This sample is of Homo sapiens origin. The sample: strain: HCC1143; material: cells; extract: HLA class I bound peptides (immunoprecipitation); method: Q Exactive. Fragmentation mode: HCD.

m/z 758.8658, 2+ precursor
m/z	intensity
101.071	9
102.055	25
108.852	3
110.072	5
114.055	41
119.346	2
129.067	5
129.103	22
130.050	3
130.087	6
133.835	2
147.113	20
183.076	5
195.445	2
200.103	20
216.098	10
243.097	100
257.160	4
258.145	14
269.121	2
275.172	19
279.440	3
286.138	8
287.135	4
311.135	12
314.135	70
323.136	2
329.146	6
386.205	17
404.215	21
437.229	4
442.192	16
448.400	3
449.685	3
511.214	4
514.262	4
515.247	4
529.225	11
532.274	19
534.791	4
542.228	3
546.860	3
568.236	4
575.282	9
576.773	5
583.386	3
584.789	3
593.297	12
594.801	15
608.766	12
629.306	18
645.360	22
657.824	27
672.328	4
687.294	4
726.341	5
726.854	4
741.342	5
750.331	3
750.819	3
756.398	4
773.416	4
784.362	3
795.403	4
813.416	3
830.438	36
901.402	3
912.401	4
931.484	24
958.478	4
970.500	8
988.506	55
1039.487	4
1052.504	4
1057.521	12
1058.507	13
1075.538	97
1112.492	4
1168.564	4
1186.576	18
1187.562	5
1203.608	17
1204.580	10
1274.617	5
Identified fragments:
| m/z | ion |
|---|---|
| 147.113 | y1 |
| 275.172 | y2 |
| 404.215 | y3 |
| 532.274 | y4 |
| 645.360 | y5 |
| 773.416 | y6 |
| 830.438 | y7 |
| 931.484 | y8 |
| 988.506 | y9 |
| 1075.538 | y10 |
| 1203.608 | y11 |
| 114.055 | b1 |
| 243.097 | b2 |
| 314.135 | b3 |
| 442.192 | b4 |
| 529.225 | b5 |
| 687.294 | b7 |
| 129.103 | y1-H2O |
| 130.087 | y1-NH3 |
| 257.160 | y2-H2O |
| 258.145 | y2-NH3 |
| 386.205 | y3-H2O |
| 514.262 | y4-H2O |
| 515.247 | y4-NH3 |
| 813.416 | y7-NH3 |
| 970.500 | y9-H2O |
| 1057.521 | y10-H2O |
| 1058.507 | y10-NH3 |
| 1186.576 | y11-NH3 |
| 593.297 | y11-H2O^2 |
| 629.306 | y12-NH3^2 |
| 511.214 | b5-H2O |
| 568.236 | b6-H2O |
| 286.138 | a3 |
| 200.103 | internal AQ |
| 216.098 | internal QS |
| 287.135 | internal AQS |
| 311.135 | internal EAQ-H2O |
| 329.146 | internal EAQ |
| 101.071 | immonium Q |
| 102.055 | immonium E |
Proposed peptides:
1. [+42.0106]-AEAQSGTGQLQEQK [very high]
PTMs: acetylation on the N-terminus
Elemental formula: C61H101N19O26
Calculated monoisotopic mass: 1515.7165 Da
Error: +0.4 ppm
Intensity explained: 80%
Protein: AP-4 complex accessory subunit RUSC1 (RUSC1, Q9BVN2)
Observed mass: 1515.717 Da
Order not fixed by the main ion series: none